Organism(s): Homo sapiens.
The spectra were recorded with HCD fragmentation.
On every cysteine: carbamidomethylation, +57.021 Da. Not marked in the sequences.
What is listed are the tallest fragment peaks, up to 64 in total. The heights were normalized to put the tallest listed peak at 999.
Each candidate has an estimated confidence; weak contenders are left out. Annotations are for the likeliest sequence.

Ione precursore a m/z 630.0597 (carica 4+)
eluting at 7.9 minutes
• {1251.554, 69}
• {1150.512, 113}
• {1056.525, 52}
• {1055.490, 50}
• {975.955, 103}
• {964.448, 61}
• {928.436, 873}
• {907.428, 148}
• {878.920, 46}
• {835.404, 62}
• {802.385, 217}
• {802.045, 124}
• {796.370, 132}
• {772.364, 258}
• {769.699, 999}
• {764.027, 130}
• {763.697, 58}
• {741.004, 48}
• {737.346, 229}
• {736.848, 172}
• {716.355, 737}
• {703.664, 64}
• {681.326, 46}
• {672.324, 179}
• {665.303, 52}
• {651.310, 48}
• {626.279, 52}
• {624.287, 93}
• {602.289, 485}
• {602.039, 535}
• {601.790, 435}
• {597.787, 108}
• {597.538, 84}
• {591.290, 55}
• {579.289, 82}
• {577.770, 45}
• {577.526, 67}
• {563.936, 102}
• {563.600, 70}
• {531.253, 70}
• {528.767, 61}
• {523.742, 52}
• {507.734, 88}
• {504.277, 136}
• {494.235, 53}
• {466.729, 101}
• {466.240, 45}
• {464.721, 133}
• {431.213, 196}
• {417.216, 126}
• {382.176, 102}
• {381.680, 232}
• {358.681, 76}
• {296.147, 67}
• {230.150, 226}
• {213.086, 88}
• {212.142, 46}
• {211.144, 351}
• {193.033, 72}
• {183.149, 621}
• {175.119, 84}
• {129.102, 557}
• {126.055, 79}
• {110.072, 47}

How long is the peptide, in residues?
A total of 24 residues.

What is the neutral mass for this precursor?
Taking the proton mass 1.00728 off the m/z and then multiplying by 4 gives 2516.210 Da.

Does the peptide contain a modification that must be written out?
Modifications to report: none.

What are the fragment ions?
110.072 -> immonium H, 175.119 -> y1, 183.149 -> a2, 211.144 -> b2, 213.086 -> PD internal, 230.150 -> TK internal, 358.681 -> y6++, 464.721 -> y8++, 494.235 -> PTSAH internal, 504.277 -> y4, 528.767 -> y9++, 577.526 -> y22++++, 579.289 -> y10++, 591.290 -> PPTSAH internal, 601.790 -> y23++++, 602.039 -> y23++++ iso1, 602.289 -> y23++++ iso2, 672.324 -> y12++, 703.664 -> y20+++, 716.355 -> y6, 736.848 -> y13++, 737.346 -> y21+++, 769.699 -> y22+++, 772.364 -> y14++, 802.045 -> y23+++, 802.385 -> y23+++ iso1, 835.404 -> b17-NH3++, 878.920 -> y16++, 907.428 -> y17++, 928.436 -> y8, 975.955 -> y18++, 1056.525 -> y9

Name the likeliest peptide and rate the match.
LPPTSAHGNVAEGETKPDPDVTER (near certain, 99%)